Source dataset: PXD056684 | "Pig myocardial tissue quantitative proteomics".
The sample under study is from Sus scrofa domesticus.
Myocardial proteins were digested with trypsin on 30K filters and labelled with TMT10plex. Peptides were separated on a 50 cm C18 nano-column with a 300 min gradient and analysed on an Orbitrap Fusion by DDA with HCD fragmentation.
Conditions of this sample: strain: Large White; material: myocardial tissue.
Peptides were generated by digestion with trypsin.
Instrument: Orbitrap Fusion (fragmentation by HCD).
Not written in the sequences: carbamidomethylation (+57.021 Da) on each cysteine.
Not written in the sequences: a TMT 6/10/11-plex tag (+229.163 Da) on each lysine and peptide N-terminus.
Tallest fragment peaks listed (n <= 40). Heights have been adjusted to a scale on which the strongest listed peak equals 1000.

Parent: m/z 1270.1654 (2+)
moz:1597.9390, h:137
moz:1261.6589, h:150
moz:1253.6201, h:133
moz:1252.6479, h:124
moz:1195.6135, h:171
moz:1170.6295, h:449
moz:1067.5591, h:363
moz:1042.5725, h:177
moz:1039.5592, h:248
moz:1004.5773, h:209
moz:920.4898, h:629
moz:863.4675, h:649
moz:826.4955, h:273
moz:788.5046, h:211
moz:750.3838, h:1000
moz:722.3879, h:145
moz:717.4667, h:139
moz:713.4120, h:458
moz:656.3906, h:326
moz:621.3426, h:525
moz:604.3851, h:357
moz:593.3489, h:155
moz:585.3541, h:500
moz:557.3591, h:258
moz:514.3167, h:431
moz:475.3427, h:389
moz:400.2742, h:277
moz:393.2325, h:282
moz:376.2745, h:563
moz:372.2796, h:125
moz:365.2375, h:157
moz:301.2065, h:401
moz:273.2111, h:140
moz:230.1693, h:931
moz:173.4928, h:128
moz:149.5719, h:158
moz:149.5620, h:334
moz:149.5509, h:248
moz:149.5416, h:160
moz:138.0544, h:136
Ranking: {"AVNAAGLSEYSQDSEAIEVK": "99%"}
Molecular formula: C104[13C]8H181N25[15N]2O39 | Calculated mass: 2538.3219 Da | Error: -2.2 ppm | Matched intensity: 50% | Residues whose order the peaks leave open: S8-E9, Y10-D13, S14-E15
Fragment ions:
230.1693	whole tag
273.2111	a1
301.2065	b1
372.2796	a2
376.2745	y1
400.2742	b2
475.3427	y2
514.3167	b3
557.3591	a4
585.3541	b4
604.3851	y3
656.3906	b5
713.4120	b6
717.4667	y4
788.5046	y5
826.4955	b7
1004.5773	y7
1042.5725	b9
1261.6589	precursor-NH3 2+